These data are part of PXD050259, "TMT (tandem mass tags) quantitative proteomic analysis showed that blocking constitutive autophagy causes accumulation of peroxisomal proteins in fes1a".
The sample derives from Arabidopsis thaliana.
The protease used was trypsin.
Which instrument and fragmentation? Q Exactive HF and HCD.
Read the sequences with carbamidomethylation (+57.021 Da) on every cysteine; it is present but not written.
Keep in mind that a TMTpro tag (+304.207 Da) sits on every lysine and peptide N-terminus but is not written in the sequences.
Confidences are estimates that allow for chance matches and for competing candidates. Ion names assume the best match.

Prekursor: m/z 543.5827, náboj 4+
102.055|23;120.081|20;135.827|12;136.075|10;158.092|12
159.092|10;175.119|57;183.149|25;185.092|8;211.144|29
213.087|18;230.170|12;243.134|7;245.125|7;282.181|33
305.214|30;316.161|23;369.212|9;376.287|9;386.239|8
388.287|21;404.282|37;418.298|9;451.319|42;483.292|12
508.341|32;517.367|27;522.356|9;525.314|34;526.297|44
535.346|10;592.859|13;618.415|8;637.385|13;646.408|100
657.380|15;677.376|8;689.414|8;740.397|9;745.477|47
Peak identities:
646.408  b3
745.477  b4
451.319  y1
404.282  b1
508.341  y2
305.214  whole tag
517.367  b2
102.055  E immonium
657.380  y6++
637.385  y3
592.859  y5++
535.346  y4++
376.287  a1
677.376  internal EDK
618.415  a3
243.134  internal LE
Top candidate: VLEVLEDKEGK (prob. 0.99)
PTMs: only the fixed ones
Molecular formula: C79[13C]21H170N16[15N]6O29
Calculated monoisotopic mass: 2170.3031 Da
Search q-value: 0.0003
Neutral mass: 2170.302 Da
Order not shown by the fragments: none